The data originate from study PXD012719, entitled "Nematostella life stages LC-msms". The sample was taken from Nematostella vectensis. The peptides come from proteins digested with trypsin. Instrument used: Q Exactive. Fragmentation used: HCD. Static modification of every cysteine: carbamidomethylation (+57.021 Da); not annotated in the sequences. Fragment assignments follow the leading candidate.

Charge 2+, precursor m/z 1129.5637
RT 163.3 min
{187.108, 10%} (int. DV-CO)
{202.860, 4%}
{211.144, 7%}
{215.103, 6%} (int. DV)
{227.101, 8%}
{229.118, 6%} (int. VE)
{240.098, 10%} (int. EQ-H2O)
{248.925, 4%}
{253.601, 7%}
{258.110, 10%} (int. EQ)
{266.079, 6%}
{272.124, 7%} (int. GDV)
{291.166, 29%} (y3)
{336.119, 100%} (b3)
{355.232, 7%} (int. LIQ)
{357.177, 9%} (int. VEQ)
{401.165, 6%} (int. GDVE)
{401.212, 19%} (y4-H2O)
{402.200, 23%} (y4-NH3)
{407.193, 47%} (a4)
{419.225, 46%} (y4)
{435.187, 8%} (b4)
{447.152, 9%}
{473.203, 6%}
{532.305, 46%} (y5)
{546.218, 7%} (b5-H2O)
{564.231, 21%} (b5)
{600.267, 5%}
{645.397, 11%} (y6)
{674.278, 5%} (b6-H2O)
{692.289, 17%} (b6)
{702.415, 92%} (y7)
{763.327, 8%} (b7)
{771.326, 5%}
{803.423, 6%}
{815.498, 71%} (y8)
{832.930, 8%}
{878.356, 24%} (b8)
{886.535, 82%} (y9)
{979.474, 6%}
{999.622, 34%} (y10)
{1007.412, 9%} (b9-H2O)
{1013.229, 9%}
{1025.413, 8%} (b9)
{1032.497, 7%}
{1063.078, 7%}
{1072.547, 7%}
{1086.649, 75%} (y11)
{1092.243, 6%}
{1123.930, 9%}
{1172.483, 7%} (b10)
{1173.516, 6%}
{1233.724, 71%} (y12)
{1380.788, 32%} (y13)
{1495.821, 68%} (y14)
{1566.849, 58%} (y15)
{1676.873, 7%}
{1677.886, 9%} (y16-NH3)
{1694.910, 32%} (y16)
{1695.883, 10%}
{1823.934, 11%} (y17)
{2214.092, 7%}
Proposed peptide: YGDVEQAN(deam)FFSLALGLIQGSK, 0.99
Modifications: deamidation on N8
Monoisotopic mass: 2257.1267 Da
Matched intensity: 88%
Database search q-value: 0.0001
Protein's organism: Nematostella vectensis
Measured neutral mass: 2257.113 Da